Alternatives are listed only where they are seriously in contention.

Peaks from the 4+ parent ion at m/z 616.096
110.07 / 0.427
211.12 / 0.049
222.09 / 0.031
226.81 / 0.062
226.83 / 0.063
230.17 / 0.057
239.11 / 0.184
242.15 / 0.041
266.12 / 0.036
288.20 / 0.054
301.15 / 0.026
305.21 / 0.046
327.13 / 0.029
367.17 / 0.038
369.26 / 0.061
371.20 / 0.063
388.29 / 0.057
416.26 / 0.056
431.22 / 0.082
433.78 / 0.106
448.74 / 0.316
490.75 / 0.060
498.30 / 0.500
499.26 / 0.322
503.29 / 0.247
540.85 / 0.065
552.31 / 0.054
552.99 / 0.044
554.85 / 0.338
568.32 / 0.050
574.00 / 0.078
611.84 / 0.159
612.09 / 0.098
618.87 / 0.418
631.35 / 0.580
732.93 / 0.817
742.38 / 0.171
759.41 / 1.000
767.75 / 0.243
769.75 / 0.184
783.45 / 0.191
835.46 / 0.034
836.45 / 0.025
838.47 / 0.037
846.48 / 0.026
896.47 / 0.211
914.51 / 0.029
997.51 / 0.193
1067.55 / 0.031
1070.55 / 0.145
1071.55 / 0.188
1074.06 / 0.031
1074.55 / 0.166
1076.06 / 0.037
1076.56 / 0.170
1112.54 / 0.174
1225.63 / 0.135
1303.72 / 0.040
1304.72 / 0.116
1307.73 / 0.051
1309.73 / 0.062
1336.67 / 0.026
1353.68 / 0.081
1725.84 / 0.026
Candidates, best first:
#1 [TMTpro]-K[TMTpro]EEIQLDTHQQSQLR, 99%
Mods: a TMTpro tag on the N-terminus and a TMTpro tag on K1
Formula: C93[13C]14H179N27[15N]4O34
Calculated mass: 2460.3582 Da
Share of listed intensity explained: 76%
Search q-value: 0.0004
Species: Bdellovibrio bacteriovorus
Precursor neutral mass: 2460.355 Da
Order not fixed by the main ion series: L14-R15
Fragment matches: y6 (759.41), b7^2+ (732.93), y5 (631.35), b3^2+ (498.30), immonium H (110.07), b5^2+ (618.87), b4^2+ (554.85), y8^2+ (499.26), y7^2+ (448.74), y4 (503.29), y7 (896.47), y8 (997.51), b8^2+ (783.45), int(TH) (239.11), y9 (1112.54), y6-17 (742.38), precursor-17^4+ (611.84), y10 (1225.63), b2^2+ (433.78), precursor-17^4+ iso1 (612.09), y11 (1353.68), y6-18^2+ (371.20), b1^2+ (369.26), y8-17^2+ (490.75), y3 (416.26), y2 (288.20), b9^3+ (568.32), int(TH-28) (211.12), tag ion (305.21), int(IQ) (242.15), int(THQ) (367.17), int(HQ) (266.12), y11-17 (1336.67)

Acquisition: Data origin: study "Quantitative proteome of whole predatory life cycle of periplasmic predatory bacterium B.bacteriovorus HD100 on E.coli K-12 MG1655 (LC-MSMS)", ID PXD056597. Sample source (organism): Bdellovibrio bacteriovorus HD100. Experimental condition: strain: HD100 and K-12 MG1655; material: cell pellet; genotype: wild type; medium: Ca/HEPES buffer. Peptides were generated by digestion with trypsin. Tandem mass spectra were obtained on Orbitrap Fusion Lumos.